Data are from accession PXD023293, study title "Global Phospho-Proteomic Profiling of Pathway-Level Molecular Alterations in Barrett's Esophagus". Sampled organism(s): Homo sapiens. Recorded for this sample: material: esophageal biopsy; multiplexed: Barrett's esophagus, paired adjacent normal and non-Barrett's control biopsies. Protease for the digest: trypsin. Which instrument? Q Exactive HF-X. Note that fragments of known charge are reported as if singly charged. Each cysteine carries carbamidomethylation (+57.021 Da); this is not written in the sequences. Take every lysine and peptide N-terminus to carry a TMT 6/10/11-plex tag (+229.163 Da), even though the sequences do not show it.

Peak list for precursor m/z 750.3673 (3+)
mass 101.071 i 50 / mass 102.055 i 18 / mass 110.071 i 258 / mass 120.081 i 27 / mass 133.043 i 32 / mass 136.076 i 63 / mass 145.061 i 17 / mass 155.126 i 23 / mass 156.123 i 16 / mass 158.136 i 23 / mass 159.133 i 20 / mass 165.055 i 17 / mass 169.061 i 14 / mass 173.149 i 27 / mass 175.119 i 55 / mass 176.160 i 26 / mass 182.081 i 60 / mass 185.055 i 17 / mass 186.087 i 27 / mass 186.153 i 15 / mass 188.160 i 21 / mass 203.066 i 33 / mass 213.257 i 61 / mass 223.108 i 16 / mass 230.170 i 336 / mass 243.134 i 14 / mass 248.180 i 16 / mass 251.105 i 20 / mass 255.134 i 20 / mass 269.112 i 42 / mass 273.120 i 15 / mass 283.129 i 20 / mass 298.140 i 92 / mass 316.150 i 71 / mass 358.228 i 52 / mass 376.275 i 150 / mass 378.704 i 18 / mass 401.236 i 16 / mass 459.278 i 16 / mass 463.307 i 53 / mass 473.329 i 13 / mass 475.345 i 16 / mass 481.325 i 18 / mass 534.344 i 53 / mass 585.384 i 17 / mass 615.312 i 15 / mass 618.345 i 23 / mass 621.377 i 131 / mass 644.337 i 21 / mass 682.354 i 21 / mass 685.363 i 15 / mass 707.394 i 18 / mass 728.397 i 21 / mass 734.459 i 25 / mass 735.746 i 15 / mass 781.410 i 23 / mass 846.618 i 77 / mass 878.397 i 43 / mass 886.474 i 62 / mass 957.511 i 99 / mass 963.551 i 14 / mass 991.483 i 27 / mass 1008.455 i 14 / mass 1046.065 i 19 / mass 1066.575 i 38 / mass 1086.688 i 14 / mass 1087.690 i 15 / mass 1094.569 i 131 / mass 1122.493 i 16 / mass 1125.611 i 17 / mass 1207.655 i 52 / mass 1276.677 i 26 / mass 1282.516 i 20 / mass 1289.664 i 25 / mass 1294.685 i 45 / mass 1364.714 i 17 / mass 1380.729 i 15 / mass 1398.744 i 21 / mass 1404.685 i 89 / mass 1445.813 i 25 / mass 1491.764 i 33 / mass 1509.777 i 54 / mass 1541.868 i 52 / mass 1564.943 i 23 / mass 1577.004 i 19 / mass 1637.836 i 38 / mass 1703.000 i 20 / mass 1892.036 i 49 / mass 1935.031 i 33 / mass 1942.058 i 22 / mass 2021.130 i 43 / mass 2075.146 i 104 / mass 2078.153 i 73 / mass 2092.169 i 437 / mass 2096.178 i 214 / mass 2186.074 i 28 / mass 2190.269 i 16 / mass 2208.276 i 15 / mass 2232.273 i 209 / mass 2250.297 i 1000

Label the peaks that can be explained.
182.081	y_1 +Y
269.112	y_2 +S
585.384	b_3 +LLE
886.474	b_6 +GED
957.511	b_7 +A
1094.569	b_8 +H
1207.655	b_9 +L
1294.685	b_10 +S
1509.777	b_12 +SQ
1637.836	b_13 +Q
251.105	y_2-H2O
1276.677	b_10-H2O
682.354	b_11-H2O++
1491.764	b_12-H2O
1066.575	a_8
101.071	Q immonium
102.055	E immonium
110.071	H immonium
136.076	Y immonium
230.170	tag ion

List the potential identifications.
LLEGEDAHLSSQQASGQSY (firm, 99%)